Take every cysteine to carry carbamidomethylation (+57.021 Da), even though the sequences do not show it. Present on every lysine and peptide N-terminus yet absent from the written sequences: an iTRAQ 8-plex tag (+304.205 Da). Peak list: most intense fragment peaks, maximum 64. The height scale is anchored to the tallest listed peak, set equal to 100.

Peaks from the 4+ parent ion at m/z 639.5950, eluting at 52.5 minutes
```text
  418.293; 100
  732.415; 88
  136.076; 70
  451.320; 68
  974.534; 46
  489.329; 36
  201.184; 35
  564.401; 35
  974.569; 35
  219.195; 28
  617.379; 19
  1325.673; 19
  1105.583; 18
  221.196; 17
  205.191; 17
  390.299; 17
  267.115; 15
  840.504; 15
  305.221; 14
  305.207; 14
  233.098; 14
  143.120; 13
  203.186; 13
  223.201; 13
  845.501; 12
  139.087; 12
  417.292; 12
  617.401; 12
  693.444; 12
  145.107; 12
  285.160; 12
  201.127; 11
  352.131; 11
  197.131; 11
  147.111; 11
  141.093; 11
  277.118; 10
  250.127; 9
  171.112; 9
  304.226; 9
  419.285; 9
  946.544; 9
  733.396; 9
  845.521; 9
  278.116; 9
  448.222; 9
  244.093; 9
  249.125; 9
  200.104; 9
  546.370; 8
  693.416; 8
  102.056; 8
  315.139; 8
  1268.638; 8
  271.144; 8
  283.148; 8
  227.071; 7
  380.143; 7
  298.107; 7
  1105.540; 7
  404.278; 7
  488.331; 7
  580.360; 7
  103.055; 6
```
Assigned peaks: 451.320 -> y1; 564.401 -> y2; 693.444 -> y3; 840.504 -> y4; 418.293 -> b1; 489.329 -> b2; 617.401 -> b3; 732.415 -> b4; 845.501 -> b5; 974.534 -> b6; 1105.583 -> b7; 1268.638 -> b8; 1325.673 -> b9; 390.299 -> a1; 946.544 -> a6; 171.112 -> GI internal; 200.104 -> AQ internal; 244.093 -> QD internal; 249.125 -> FE-CO internal; 277.118 -> FE internal; 352.131 -> MYG internal; 102.056 -> immonium E; 136.076 -> immonium Y
Peptide candidates: {"IAQDLEMYGINYFEIK": "99%"}
Calculated monoisotopic mass: 2554.3603 Da
Error: -3.7 ppm
Bond coverage: 13 of 15
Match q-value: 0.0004
Organism: Felis catus
Precursor neutral mass: 2554.351 Da
Order taken from the database: I10-Y12

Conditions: The sample originates from Felis catus. The sample: time: 7 days post-infection. Proteolysis: trypsin. The instrument was TripleTOF 5600.